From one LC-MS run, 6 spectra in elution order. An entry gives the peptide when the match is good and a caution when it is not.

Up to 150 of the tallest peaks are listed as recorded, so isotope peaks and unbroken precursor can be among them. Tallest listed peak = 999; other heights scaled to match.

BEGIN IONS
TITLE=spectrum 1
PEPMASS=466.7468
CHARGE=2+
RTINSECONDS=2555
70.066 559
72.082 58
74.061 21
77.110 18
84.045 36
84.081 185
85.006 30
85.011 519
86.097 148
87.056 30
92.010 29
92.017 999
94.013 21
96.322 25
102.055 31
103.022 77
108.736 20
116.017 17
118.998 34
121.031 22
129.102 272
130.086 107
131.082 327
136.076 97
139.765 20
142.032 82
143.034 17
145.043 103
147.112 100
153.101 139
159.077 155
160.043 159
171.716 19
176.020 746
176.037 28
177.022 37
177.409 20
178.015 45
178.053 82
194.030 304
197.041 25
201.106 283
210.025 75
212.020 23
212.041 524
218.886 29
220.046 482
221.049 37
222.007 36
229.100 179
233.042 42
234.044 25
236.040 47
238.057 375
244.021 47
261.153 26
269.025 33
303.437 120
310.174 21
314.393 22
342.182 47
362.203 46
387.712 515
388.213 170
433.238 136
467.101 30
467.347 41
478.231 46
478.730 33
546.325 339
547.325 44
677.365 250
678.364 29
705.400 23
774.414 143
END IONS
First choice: SAPMLATNK - very strong
Peak labels: 70.066 Imm-P | 74.061 Imm-T | 84.081 Imm-K-NH3 | 86.097 Imm-L/I | 87.056 Imm-N | 129.102 y1-H2O | 130.086 y1-NH3 | 131.082 a2 | 147.112 y1 | 159.077 b2 | 261.153 y2 | 342.182 int. PML | 362.203 y3 | 387.712 y7++ | 388.213 y7++ M+1 | 433.238 y4 | 546.325 y5 | 547.325 y5 M+1 | 677.365 y6 | 678.364 y6 M+1 | 774.414 y7

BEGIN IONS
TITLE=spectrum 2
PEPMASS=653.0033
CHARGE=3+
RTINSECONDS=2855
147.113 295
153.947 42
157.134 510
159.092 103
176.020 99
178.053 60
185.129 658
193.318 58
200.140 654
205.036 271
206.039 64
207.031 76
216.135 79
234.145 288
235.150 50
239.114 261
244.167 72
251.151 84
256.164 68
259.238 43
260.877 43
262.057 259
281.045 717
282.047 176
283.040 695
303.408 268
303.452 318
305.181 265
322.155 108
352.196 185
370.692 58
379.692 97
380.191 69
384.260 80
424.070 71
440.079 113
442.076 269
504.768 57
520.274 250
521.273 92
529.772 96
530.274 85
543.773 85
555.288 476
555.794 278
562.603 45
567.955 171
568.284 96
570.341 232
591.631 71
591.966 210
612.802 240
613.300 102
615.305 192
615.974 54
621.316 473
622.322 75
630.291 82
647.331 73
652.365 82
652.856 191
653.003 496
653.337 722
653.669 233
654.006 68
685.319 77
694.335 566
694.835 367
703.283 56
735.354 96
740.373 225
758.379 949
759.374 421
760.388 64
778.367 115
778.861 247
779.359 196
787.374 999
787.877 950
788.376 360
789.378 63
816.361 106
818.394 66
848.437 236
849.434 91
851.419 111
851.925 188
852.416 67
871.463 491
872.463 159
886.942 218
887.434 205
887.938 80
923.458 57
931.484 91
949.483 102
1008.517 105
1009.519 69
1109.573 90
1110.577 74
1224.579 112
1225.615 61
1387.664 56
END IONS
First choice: LAAKWYDTHLHTSQASK - very strong
Peak labels: 147.113 y1 | 157.134 a2 | 159.092 Imm-W | 185.129 b2 | 200.140 int. AK | 216.135 y2-H2O | 234.145 y2 | 235.150 y2 M+1 | 239.114 int. TH | 251.151 int. HL | 256.164 b3 | 305.181 y3 | 352.196 int. THL | 370.692 y7-H2O++ | 379.692 y7++ | 380.191 y7++ M+1 | 384.260 b4 | 504.768 y9++ | 520.274 y5 | 521.273 y5 M+1 | 543.773 b9++ | 555.288 y10++ | 555.794 y10++ M+1 | 570.341 b5 | 591.631 y15+++ | 612.802 y11++ | 613.300 y11++ M+1 | 615.305 y16+++ | 621.316 y6 | 622.322 y6 M+1 | 647.331 p-NH3+++ | 653.003 p+++ | 653.337 p+++ M+1 | 653.669 p+++ M+2 | 654.006 p+++ M+3 | 685.319 y12-H2O++ | 694.335 y12++ | 694.835 y12++ M+1 | 740.373 y7-H2O | 758.379 y7 | 778.367 y13-H2O++ | 778.861 y13-NH3++ | 779.359 y13-NH3++ M+1 | 787.374 y13++ | 787.877 y13++ M+1 | 788.376 y13++ M+2 | 818.394 b14-NH3++ | 848.437 b7 | 849.434 b7 M+1 | 851.419 y14++ | 851.925 y14++ M+1 | 871.463 y8 | 872.463 y8 M+1 | 886.942 y15++ | 949.483 b8 | 1008.517 y9 | 1009.519 y9 M+1 | 1109.573 y10 | 1110.577 y10 M+1 | 1224.579 y11 | 1387.664 y12

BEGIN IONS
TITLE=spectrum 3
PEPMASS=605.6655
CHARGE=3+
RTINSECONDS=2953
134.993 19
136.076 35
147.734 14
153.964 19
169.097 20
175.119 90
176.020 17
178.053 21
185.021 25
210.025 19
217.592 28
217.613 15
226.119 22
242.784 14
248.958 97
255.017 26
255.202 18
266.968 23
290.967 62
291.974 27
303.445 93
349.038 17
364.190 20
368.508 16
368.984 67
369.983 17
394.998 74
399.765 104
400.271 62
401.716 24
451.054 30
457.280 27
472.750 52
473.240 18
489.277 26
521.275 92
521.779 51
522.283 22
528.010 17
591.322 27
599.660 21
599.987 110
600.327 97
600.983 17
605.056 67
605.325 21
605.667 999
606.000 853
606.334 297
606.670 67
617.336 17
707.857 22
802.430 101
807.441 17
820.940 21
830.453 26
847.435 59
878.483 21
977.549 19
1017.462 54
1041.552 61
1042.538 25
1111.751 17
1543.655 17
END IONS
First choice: RQTASTQEDQLRLLR - strong
Peak labels: 175.119 y1 | 399.765 y6++ | 400.271 y6++ M+1 | 457.280 y7++ | 599.660 p-H2O+++ | 599.987 p-NH3+++ | 600.327 p-NH3+++ M+1 | 605.667 p+++ | 606.000 p+++ M+1 | 606.334 p+++ M+2 | 606.670 p+++ M+3 | 707.857 b12++ | 820.940 b14++ | 1017.462 b9

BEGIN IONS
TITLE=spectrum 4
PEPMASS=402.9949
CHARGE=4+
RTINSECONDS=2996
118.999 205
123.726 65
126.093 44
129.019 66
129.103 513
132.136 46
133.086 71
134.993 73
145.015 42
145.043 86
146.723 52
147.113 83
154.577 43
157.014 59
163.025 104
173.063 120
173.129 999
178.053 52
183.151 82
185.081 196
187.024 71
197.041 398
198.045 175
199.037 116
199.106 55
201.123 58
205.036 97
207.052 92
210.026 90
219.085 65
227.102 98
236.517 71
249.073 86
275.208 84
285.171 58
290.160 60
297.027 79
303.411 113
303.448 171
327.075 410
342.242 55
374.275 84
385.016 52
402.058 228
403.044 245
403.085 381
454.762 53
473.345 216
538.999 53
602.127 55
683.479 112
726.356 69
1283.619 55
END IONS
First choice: TVPEEKIEPIVVKK - strong
Peak labels: 129.103 y1-H2O | 147.113 y1 | 173.129 a2 | 201.123 b2 | 275.208 y2 | 342.242 y6++ | 374.275 y3 | 473.345 y4 | 683.479 y6

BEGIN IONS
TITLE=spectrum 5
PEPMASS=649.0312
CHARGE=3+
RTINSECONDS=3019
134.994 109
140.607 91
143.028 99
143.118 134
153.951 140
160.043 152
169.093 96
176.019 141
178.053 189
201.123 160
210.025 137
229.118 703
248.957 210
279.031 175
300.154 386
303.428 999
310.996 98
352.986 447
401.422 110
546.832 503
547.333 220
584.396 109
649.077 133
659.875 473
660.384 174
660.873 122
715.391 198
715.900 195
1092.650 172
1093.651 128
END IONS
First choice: LDAVVEPEPNLGPPKNKK - weak
Peak labels: 201.123 a2 | 229.118 b2 | 300.154 b3 | 546.832 y10++ | 547.333 y10++ M+1 | 659.875 y12++ | 715.391 y13-H2O++ | 1092.650 y10 | 1093.651 y10 M+1

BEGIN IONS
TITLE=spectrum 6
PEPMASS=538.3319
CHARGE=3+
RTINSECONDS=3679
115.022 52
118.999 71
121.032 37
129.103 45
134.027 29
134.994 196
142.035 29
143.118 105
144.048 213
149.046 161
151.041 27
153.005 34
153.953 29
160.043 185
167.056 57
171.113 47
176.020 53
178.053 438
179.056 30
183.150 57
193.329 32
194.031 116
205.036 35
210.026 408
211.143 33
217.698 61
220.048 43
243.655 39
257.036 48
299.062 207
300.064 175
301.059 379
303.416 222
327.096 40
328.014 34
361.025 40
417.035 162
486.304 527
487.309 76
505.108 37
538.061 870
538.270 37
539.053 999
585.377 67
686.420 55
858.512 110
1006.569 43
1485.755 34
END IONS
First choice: VAPIKVFATTVPLTR - strong
Peak labels: 143.118 a2 | 171.113 b2 | 243.655 y4++ | 486.304 y4 | 487.309 y4 M+1 | 585.377 y5 | 686.420 y6 | 858.512 y8

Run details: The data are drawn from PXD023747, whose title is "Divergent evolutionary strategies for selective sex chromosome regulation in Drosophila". organism=Drosophila virilis. The study asks how the dosage compensation complex selects X-chromosome binding sites in Drosophila virilis compared with D. melanogaster. FLAG-tagged virilis MSL2 was affinity-purified and its interacting proteins identified by label-free mass spectrometry against FLAG-only control pull-downs, with 4 biological replicates each. Recorded for this sample: treatment: FLAG-only control pull-down; extract: anti-FLAG affinity purification, on-bead tryptic digest. Digestion: trypsin. MS2 spectra: HCD, acquired on Q Exactive HF.